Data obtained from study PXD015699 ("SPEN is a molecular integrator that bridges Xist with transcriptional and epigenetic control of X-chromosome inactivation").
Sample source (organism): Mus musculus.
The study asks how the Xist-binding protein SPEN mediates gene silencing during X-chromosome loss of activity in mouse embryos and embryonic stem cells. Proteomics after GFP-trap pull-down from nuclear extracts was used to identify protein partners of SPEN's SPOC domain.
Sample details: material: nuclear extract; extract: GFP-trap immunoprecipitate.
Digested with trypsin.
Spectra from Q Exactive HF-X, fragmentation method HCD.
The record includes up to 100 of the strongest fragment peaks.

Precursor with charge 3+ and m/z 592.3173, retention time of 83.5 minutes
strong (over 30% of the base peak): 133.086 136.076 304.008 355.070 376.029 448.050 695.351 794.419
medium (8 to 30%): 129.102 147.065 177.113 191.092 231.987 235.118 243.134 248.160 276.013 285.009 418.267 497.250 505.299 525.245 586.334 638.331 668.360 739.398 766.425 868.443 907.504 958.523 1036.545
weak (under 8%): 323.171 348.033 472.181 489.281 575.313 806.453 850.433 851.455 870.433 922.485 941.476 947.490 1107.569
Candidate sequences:
#1 (pyro)-QLYHLGVIEAYSGLTK (almost certain, 99%)
Theoretical neutral mass: 1773.9301 Da
Cleavages seen: 10 of 15
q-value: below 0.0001
Organism: Mus musculus
Order taken from the database: Q1-H4, G13-L14, T15-K16
Marked peaks:
129.102,y1-H2O
136.076,imm(Y)
243.134,internal IE
248.160,y2
418.267,y4
497.250,a4
505.299,y5
525.245,b4
638.331,b5
668.360,y6
695.351,b6
739.398,y7
766.425,a7
794.419,b7
850.433,y8-H2O
868.443,y8
907.504,b8
1036.545,b9